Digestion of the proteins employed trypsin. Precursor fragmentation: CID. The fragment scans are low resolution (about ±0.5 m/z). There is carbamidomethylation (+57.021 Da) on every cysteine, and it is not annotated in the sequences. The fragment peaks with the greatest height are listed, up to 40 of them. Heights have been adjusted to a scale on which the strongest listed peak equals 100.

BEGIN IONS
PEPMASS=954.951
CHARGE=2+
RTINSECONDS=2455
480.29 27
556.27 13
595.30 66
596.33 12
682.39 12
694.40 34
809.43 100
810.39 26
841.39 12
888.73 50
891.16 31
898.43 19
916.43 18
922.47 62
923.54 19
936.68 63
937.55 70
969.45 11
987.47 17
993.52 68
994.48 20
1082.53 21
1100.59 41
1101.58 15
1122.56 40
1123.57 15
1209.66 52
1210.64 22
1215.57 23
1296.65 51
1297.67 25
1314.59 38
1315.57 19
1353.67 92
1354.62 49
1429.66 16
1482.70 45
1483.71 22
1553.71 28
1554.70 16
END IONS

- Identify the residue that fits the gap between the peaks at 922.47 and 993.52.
  Subtraction gives 71.05, which matches the residue mass of alanine (A) (71.04).

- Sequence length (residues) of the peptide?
  20 amino acid residues.

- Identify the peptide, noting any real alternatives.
  GAVGAAEGSSEALDVDYAAR
Confidence: 99%

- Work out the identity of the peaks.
  480.29 (y4), 556.27 (b7), 595.30 (y5), 596.33 (y5 iso1), 682.39 (b9-H2O), 694.40 (y6), 809.43 (y7), 810.39 (y7 iso1), 841.39 (y17(2+)), 891.16 (y18(2+)), 898.43 (b11-H2O), 916.43 (b11), 922.47 (y8), 923.54 (y8 iso1), 969.45 (b12-H2O), 987.47 (b12), 993.52 (y9), 994.48 (y9 iso1), 1082.53 (b13-H2O), 1100.59 (b13), 1101.58 (b13 iso1), 1122.56 (y10), 1123.57 (y10 iso1), 1209.66 (y11), 1210.64 (y11 iso1), 1215.57 (b14), 1296.65 (y12), 1297.67 (y12 iso1), 1314.59 (b15), 1315.57 (b15 iso1), 1353.67 (y13), 1354.62 (y13 iso1), 1429.66 (b16), 1482.70 (y14), 1483.71 (y14 iso1), 1553.71 (y15), 1554.70 (y15 iso1)

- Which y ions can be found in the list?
  y4, y5, y6, y7, y8, y9, y10, y11, y12, y13, y14, y15, y17 and y18.

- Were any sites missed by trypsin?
  Missed sites: 0.

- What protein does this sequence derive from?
  RNA-polymerase II-associated protein 3-like C-terminal domain-containing protein (CHLRE_12g556100v5, A0A2K3D5T6), residues 1448 to 1467.

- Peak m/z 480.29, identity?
  m/z 480.29 is y4: the last 4 residues (YAAR), charge 1+.